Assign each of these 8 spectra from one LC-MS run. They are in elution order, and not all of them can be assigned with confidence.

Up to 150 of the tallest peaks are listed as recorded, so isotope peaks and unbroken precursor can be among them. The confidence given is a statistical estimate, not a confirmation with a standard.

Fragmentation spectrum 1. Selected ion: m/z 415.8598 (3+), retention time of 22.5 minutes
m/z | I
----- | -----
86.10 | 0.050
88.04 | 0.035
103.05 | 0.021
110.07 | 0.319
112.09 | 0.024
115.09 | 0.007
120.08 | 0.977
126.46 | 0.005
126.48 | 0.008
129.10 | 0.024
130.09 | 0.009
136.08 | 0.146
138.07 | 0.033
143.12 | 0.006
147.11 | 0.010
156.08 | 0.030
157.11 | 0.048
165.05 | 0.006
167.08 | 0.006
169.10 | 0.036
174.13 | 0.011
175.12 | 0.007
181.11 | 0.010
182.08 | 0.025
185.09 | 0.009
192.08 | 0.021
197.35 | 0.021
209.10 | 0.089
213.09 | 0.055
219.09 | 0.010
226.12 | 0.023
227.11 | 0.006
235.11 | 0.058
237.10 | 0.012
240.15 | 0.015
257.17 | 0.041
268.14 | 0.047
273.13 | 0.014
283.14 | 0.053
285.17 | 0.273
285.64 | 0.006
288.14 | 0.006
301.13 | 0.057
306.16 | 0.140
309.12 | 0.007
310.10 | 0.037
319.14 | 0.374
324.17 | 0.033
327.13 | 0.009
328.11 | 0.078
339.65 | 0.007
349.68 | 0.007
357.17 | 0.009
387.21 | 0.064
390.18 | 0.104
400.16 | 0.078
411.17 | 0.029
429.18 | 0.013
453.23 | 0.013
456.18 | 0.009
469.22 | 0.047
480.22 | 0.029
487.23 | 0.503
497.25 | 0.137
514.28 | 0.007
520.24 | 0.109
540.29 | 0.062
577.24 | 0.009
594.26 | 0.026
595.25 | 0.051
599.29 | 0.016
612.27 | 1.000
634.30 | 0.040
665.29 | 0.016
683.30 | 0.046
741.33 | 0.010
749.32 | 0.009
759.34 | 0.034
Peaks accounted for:
ion	m/z
y1	182.08
y2	319.14
y3	390.18
y4	487.23
y5	634.30
y6	749.32
b2	285.17
b4	497.25
b5	612.27
b6	759.34
y2-18	301.13
y4-18	469.22
b2-17	268.14
b4-17	480.22
b5-18	594.26
b5-17	595.25
b6-18	741.33
a2	257.17
AH-28 internal	181.11
PD-28 internal	185.09
AH internal	209.10
PD internal	213.09
QP internal	226.12
PAH internal	306.16
PDD internal	328.11
FPAH internal	453.23
QPDD internal	456.18
Imm-D	88.04
Imm-H	110.07
Imm-R-17	112.09
Imm-F	120.08
Imm-Y	136.08
Candidates, best first:
1. RQPDDFPAHY (confidence 0.99)
Calculated mass: 1244.5574 Da | Precursor mass error: +0.1 ppm | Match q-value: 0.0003 | Termini: one end was not made by the enzyme

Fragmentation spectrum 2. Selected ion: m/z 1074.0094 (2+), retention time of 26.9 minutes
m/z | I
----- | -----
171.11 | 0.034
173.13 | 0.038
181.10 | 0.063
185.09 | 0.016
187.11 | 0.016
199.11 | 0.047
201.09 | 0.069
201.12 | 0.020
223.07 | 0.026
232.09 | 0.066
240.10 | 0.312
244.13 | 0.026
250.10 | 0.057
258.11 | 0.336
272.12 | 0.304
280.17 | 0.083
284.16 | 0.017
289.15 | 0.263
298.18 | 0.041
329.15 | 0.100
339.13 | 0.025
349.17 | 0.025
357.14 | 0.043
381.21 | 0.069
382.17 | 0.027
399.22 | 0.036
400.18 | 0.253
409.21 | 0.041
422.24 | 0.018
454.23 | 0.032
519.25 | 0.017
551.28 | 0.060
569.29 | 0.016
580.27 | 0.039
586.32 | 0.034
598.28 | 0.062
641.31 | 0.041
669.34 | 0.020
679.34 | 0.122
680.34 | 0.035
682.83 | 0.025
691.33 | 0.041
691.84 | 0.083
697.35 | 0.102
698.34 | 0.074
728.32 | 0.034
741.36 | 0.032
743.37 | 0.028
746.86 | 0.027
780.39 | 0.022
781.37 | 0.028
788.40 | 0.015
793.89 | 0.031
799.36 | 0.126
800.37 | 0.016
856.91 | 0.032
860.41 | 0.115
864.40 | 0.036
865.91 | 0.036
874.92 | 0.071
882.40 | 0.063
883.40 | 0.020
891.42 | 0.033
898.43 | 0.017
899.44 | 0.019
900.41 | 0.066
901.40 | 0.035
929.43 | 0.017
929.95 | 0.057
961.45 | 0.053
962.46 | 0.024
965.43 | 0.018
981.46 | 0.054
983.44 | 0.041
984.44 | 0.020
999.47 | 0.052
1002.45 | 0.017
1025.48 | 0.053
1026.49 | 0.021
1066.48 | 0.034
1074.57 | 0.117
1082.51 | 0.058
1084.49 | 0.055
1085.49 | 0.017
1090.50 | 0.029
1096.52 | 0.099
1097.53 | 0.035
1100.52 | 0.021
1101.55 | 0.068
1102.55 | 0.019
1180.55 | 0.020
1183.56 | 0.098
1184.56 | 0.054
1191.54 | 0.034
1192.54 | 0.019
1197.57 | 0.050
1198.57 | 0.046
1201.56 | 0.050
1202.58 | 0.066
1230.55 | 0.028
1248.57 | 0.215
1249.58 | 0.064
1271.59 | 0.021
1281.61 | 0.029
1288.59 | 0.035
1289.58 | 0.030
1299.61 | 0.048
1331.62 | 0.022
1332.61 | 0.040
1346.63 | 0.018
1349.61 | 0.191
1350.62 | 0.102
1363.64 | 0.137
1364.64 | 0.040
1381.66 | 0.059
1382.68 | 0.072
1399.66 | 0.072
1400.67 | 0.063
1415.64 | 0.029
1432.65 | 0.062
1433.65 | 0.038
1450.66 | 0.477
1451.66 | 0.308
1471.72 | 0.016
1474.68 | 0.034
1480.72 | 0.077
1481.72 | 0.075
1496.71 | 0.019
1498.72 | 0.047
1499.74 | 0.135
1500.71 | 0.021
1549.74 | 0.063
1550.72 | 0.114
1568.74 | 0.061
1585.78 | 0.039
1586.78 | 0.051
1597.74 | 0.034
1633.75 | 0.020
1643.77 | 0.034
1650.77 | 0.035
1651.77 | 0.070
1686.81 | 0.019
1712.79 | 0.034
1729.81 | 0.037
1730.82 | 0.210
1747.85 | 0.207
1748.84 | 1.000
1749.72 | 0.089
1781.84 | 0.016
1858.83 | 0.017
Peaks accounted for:
ion	m/z
y3	250.10
y4	349.17
y6	551.28
y9	860.41
y10	961.45
y11	1090.50
y12	1191.54
y13	1248.57
y14	1349.61
y15	1450.66
y16	1549.74
y17	1650.77
y18	1747.85
b3	272.12
b4	400.18
b6	598.28
b7	697.35
b9	899.44
y3-18	232.09
y13-18	1230.55
y14-18	1331.62
y15-18	1432.65
y18-18	1729.81
y19-18(2+)	929.43
y19-17(2+)	929.95
b4-18	382.17
b6-18	580.27
b7-18	679.34
b8-18	780.39
b8-17	781.37
b9-17	882.40
b18-17	1781.84
b18-17(2+)	891.42
a3	244.13
PTV-18 internal	280.17
PTV internal	298.18
AEQ internal	329.15
PTVT internal	399.22
b7-18 M+1	680.34
y10 M+1	962.46
y12 M+1	1192.54
y13 M+1	1249.58
y14 M+1	1350.62
y15-18 M+1	1433.65
y15 M+1	1451.66
Candidates, best first:
1. AAEQPTVTTGTETHATTTVSGS (confidence 0.99)
Calculated mass: 2146.0026 Da | Precursor mass error: +0.8 ppm | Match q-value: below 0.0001 | Termini: one end was not made by the enzyme

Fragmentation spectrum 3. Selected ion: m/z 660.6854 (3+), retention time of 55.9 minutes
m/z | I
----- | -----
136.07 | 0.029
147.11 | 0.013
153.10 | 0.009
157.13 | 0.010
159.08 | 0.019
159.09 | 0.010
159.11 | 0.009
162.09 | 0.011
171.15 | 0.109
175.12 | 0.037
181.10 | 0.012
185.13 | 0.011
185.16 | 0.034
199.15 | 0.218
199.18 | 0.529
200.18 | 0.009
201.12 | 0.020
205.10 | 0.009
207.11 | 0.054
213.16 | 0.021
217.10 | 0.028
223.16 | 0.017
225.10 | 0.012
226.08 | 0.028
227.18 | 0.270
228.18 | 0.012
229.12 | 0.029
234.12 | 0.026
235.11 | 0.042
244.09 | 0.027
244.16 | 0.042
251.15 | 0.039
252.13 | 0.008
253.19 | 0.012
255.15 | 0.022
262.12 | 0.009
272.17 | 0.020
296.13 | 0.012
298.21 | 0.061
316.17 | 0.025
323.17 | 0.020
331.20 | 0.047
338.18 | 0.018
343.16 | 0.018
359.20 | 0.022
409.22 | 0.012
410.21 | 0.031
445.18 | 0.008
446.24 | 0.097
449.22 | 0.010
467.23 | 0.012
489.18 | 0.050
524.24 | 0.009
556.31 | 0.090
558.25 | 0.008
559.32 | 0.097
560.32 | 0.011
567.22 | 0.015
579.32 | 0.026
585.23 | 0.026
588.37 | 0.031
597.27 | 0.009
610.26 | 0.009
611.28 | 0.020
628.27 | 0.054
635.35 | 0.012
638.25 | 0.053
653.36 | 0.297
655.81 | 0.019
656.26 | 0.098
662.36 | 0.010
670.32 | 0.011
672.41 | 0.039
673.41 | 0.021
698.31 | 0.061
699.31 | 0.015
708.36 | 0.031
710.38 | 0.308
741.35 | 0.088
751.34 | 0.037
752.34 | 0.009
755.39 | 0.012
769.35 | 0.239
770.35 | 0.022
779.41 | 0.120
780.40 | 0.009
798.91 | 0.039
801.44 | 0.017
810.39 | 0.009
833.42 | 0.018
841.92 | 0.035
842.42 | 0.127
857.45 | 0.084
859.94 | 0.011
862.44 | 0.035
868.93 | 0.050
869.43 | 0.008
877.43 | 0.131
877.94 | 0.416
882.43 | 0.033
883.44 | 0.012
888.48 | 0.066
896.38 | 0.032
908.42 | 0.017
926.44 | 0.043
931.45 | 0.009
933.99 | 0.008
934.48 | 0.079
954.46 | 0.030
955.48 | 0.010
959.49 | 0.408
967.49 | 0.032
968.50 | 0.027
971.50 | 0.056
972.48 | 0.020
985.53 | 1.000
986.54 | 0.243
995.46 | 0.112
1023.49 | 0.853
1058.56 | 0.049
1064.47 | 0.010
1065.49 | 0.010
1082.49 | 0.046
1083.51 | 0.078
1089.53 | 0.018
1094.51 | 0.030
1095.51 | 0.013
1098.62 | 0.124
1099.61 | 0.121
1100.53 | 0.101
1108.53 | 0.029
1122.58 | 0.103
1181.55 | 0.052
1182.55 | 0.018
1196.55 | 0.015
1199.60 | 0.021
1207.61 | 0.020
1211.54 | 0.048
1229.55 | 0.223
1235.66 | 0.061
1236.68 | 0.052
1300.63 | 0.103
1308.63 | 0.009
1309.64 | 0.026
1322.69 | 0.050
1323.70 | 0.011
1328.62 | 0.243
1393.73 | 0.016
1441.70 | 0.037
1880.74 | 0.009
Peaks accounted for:
ion	m/z
y1	175.12
y2	272.17
y3	359.20
y4	446.24
y5	559.32
y6	672.41
y7	801.44
y8	888.48
y9	985.53
y10	1098.62
y11	1235.66
y12	1322.69
y13	1393.73
y16(2+)	841.92
y17(2+)	877.43
y18(2+)	933.99
b2	227.18
b3	298.21
b9	882.43
b13	1308.63
y2-17	255.15
y9-17	968.50
y16-17(2+)	833.42
y17-17(2+)	868.93
a2	199.18
ASH internal	296.13
SHL internal	338.18
ASHL internal	409.22
a2 M+1	200.18
b2 M+1	228.18
y5 M+1	560.32
y9 M+1	986.54
y12 M+1	1323.70
Candidates, best first:
1. LLASSDASHLPSEILSSPR (confidence 0.99)
Calculated mass: 1979.0324 Da | Precursor mass error: +1.0 ppm | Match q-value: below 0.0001 | Termini: one end was not made by the enzyme

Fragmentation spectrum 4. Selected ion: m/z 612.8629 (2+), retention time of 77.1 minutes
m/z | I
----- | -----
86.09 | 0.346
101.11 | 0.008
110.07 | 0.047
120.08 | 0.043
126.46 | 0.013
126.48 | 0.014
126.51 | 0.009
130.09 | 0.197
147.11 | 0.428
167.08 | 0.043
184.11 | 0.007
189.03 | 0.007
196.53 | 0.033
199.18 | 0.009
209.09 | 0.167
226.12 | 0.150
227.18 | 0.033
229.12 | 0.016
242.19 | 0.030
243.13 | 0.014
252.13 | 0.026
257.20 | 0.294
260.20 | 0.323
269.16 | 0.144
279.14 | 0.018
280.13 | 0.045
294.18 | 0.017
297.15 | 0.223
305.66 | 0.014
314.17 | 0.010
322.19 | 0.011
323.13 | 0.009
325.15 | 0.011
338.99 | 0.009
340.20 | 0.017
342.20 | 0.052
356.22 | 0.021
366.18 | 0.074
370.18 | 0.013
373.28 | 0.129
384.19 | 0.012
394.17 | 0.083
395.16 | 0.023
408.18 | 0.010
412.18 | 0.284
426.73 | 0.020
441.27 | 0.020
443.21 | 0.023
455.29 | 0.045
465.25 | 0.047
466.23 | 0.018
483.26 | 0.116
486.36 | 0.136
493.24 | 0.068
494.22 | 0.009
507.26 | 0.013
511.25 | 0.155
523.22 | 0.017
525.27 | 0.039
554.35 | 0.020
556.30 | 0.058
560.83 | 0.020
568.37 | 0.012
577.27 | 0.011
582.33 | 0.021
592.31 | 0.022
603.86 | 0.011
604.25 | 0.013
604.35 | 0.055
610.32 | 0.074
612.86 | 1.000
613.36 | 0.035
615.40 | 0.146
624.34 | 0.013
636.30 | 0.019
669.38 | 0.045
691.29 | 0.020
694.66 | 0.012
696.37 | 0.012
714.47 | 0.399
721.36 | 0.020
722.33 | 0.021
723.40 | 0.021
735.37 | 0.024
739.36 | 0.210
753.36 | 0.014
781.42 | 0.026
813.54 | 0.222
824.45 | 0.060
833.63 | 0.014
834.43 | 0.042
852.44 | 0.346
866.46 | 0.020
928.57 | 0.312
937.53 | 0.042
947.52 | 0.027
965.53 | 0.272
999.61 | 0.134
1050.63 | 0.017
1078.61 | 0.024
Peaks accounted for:
ion	m/z
y1	147.11
y2	260.20
y3	373.28
y4	486.36
y5	615.40
y6	714.47
y7	813.54
y8	928.57
y9	999.61
b2	226.12
b3	297.15
b4	412.18
b5	511.25
b6	610.32
b6(2+)	305.66
b7	739.36
b7(2+)	370.18
b8	852.44
b8(2+)	426.73
b9	965.53
b10	1078.61
y1-17	130.09
y2-18	242.19
b2-17	209.09
b3-18	279.14
b3-17	280.13
b4-18	394.17
b4-17	395.16
b5-18	493.24
b5-17	494.22
b6-18	592.31
b7-18	721.36
b7-17	722.33
b8-18	834.43
b9-18	947.52
a1	101.11
a3	269.16
a4	384.19
a5	483.26
a6	582.33
a8	824.45
a9	937.53
precursor-18(2+)	603.86
precursor-17(2+)	604.35
precursor(2+)	612.86
LL-28 internal	199.18
LL internal	227.18
VE internal	229.12
EL internal	243.13
VEL internal	342.20
ELL internal	356.22
DVVE internal	443.21
VELL internal	455.29
Imm-L/I	86.09
precursor(2+) M+1	613.36
Candidates, best first:
1. KN(-17.03)ADVVELLLK (confidence 0.75)

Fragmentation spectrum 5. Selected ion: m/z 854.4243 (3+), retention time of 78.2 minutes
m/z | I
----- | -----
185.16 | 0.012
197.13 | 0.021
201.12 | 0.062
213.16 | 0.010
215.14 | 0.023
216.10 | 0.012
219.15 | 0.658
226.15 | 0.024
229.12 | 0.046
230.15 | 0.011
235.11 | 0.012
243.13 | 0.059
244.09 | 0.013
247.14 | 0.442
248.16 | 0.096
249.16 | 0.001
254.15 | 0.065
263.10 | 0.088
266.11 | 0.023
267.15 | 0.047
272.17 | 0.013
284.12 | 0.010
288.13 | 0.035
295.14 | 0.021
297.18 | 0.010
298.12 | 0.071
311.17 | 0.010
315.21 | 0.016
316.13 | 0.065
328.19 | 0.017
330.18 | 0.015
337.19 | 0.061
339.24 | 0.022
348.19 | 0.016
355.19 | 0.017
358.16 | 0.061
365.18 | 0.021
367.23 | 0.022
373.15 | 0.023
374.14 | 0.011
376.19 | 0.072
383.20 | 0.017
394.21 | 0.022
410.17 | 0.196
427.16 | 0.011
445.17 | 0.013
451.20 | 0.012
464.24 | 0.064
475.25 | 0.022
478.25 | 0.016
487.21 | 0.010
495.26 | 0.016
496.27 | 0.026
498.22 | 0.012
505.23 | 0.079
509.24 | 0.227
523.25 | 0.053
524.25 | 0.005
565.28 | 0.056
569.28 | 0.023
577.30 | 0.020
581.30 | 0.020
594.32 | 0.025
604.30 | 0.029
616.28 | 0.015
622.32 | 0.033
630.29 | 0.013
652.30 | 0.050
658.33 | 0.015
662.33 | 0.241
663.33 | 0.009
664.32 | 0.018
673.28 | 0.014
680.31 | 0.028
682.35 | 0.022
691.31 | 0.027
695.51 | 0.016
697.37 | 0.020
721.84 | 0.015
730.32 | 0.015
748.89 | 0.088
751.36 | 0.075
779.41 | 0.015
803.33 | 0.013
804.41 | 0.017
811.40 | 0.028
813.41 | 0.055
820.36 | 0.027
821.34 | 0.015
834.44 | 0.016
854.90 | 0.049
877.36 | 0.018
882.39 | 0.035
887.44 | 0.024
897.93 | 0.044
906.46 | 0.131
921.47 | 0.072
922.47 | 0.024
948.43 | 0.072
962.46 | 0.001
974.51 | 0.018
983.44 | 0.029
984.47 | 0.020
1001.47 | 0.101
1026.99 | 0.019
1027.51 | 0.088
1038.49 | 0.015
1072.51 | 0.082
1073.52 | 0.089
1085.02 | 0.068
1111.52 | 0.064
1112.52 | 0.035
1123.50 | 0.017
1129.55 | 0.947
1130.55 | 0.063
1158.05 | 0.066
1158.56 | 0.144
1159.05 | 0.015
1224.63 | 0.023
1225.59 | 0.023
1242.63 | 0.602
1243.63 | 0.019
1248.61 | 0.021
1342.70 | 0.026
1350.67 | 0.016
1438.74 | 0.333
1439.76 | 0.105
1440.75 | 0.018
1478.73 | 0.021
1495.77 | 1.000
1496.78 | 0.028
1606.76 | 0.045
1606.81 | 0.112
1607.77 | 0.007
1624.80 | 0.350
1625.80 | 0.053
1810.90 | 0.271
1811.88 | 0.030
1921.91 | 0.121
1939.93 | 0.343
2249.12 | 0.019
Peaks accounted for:
ion	m/z
y2	248.16
y4	464.24
y5	565.28
y6	662.33
y8	887.44
y9	1001.47
y10	1072.51
y11	1129.55
y12	1242.63
y14	1438.74
y15	1495.77
y16	1624.80
y17	1810.90
y18	1939.93
y19(2+)	1026.99
y21(2+)	1158.05
b2	247.14
b3	394.21
b4	509.24
b5	622.32
b6	751.36
b9	1123.50
y2-18	230.15
y9-17	984.47
y11-18	1111.52
y12-18	1224.63
y12-17	1225.59
y15-17	1478.73
y16-18	1606.81
y16-17(2+)	804.41
y18-18	1921.91
b5-18	604.30
a2	219.15
a5	594.32
VL-28 internal	185.16
PV internal	197.13
DI-28 internal	201.12
VL internal	213.16
IE-28 internal	215.14
KP internal	226.15
DI internal	229.12
FD-28 internal	235.11
IE internal	243.13
GPV internal	254.15
FD internal	263.10
EGP-18 internal	266.11
FF-28 internal	267.15
EGP internal	284.12
EW-28 internal	288.13
FF internal	295.14
EW-18 internal	298.12
EW internal	316.13
DIE internal	358.16
GPVL internal	367.23
WEG internal	373.15
FDI internal	376.19
FFD internal	410.17
EWE-18 internal	427.16
EWE internal	445.17
FFDI internal	523.25
FFDI internal M+1	524.25
y11-18 M+1	1112.52
y11 M+1	1130.55
y12 M+1	1243.63
y15 M+1	1496.78
y16 M+1	1625.80
Candidates, best first:
1. VFFDIEWEGPVLGANN(-17.03)KPTSETK (confidence 0.50)
2. VFFDIEWEGPVLGAN(-17.03)NKPTSETK (confidence 0.20)
Localization is not certain.

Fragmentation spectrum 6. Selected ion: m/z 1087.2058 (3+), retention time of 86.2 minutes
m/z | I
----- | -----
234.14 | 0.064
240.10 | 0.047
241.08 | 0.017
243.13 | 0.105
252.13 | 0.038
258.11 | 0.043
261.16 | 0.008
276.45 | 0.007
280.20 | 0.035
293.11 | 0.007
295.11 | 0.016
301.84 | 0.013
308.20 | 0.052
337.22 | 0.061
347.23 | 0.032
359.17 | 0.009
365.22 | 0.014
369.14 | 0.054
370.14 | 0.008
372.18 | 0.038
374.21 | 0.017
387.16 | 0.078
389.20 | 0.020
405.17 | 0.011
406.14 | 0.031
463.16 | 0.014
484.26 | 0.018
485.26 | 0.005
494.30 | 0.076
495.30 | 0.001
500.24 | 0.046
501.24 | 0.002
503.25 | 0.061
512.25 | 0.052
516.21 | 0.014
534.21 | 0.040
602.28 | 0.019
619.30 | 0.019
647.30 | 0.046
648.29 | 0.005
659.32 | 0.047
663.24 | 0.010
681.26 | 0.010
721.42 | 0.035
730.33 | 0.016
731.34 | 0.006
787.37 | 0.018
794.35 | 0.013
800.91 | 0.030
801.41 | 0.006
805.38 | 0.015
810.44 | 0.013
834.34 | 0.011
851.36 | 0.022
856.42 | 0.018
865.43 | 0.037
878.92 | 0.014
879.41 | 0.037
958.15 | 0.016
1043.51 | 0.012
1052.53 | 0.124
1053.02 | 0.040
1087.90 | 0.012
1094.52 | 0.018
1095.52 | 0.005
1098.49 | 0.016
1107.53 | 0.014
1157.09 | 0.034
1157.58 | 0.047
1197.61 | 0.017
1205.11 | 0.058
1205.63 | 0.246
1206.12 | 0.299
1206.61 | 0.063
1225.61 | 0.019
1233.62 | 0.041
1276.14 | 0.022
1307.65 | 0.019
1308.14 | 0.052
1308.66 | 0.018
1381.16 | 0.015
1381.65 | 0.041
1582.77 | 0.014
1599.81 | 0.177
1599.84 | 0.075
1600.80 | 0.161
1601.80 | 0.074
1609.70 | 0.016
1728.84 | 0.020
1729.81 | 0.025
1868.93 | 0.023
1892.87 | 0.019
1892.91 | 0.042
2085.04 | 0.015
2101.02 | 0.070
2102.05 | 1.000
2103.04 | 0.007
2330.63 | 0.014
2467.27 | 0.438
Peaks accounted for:
ion	m/z
y3	347.23
y4	494.30
y6	721.42
y14	1599.81
y15	1728.84
y18	2102.05
y21(2+)	1205.11
y22(2+)	1233.62
b2	243.13
b3	372.18
b4	500.24
b5	647.30
b6	794.35
b7	851.36
y14-17	1582.77
y15-17(2+)	856.42
y18-17	2085.04
b7-17	834.34
EQ-18 internal	240.10
GPP internal	252.13
EQ internal	258.11
IF internal	261.16
YE internal	293.11
FM(+15.99) internal	295.11
PPI internal	308.20
GPPI internal	365.22
PLY internal	374.21
PLYE internal	503.25
y4 M+1	495.30
b4 M+1	501.24
y14 M+1	1600.80
y14 M+2	1601.80
y18 M+1	2103.04
Candidates, best first:
1. IEEQFM(+15.99)GPPIPLYEPLEDGRND(-18.01)NIFISK (confidence 0.20)
2. IEEQFM(+15.99)GPPIPLYEPLED(-18.01)GRNDNIFISK (confidence 0.20)
Localization is not certain.

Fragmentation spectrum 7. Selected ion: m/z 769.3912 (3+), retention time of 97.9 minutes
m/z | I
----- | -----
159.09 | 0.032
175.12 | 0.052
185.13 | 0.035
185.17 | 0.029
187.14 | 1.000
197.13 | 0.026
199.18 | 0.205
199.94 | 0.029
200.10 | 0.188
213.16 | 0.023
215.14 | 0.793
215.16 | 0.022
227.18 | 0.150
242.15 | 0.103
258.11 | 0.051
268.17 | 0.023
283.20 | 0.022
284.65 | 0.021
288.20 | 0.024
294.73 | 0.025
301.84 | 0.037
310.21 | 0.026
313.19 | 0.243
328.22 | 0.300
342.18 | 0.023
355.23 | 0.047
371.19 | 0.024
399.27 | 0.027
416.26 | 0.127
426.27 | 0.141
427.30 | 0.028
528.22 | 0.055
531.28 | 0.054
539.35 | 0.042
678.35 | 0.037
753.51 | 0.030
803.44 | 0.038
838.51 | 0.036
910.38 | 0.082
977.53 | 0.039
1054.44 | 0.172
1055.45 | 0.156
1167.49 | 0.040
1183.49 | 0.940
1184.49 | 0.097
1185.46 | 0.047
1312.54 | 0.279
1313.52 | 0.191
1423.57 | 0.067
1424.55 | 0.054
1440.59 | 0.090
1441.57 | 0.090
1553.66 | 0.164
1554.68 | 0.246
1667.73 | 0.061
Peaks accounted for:
ion	m/z
y1	175.12
y2	288.20
y3	416.26
y4	531.28
y5	678.35
y7	1183.49
y8	1312.54
y9	1440.59
y10	1553.66
b2	215.14
b3	328.22
y9-17	1423.57
b2-18	197.13
b3-18	310.21
a2	187.14
LA internal	185.13
LL-28 internal	199.18
AQ internal	200.10
LL internal	227.18
QI internal	242.15
QE internal	258.11
LAQ internal	313.19
QIL internal	355.23
LQE internal	371.19
LLAQ internal	426.27
y7 M+1	1184.49
Candidates, best first:
1. TLLLAQILQEPC(+305.07)FDQLR (confidence 0.90)
Calculated mass: 2305.1446 Da | Precursor mass error: +3.1 ppm | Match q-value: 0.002

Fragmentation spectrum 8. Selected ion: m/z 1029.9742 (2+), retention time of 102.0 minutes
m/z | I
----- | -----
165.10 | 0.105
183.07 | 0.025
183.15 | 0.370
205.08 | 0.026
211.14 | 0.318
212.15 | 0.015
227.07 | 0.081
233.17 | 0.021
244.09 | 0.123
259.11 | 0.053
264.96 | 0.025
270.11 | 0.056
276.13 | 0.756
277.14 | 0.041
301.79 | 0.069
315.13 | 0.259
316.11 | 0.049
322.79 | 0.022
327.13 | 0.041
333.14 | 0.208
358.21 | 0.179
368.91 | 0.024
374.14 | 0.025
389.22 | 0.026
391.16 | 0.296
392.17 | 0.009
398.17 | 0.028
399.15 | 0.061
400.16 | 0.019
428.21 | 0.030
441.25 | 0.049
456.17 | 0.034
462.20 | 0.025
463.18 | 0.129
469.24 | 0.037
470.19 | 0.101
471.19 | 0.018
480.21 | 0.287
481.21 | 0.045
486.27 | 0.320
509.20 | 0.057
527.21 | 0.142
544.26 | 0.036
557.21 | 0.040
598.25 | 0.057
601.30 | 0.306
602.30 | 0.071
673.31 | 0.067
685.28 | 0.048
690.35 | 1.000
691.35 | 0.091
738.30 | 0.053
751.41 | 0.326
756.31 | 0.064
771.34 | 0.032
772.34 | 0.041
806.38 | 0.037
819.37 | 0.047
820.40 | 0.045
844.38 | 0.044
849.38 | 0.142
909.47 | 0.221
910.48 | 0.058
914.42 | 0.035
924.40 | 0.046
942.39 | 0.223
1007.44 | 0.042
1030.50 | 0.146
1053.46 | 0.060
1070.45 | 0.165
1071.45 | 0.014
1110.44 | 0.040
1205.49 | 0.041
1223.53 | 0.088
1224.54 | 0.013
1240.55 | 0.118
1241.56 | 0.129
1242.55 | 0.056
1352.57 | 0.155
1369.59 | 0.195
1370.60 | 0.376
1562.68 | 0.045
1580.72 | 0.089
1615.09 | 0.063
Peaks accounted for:
ion	m/z
y2	205.08
y3	333.14
y4	480.21
y6	690.35
b5	398.17
b6	527.21
b7	598.25
b8	685.28
b9	756.31
b10	942.39
b11	1070.45
b13	1240.55
b14	1369.59
y3-18	315.13
y3-17	316.11
y4-18	462.20
y4-17	463.18
y6-17	673.31
b6-18	509.20
b9-18	738.30
b10-18	924.40
b12-17	1110.44
b13-17	1223.53
b14-17	1352.57
GPN(+0.98) internal	270.11
GPN(+0.98)G internal	327.13
PIF internal	358.21
FQD internal	391.16
PN(+0.98)GE internal	399.15
QGLE internal	428.21
PN(+0.98)GEA internal	470.19
PIFQ internal	486.27
PIFQD internal	601.30
FQD internal M+1	392.17
PN(+0.98)GEA internal M+1	471.19
y4 M+1	481.21
PIFQD internal M+1	602.30
y6 M+1	691.35
b11 M+1	1071.45
b13-17 M+1	1224.54
b13 M+1	1241.56
Candidates, best first:
1. AGPN(+0.98)GEASAWQGLEPIFQDA (confidence 0.90)
Calculated mass: 2057.9330 Da | Precursor mass error: +0.4 ppm | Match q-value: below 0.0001

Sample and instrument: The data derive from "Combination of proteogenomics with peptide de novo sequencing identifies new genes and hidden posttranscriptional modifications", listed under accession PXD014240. The sample originates from Sordaria macrospora. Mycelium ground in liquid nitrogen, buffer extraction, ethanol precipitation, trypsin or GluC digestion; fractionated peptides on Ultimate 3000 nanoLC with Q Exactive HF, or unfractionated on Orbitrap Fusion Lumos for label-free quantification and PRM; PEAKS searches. Proteins were digested with trypsin.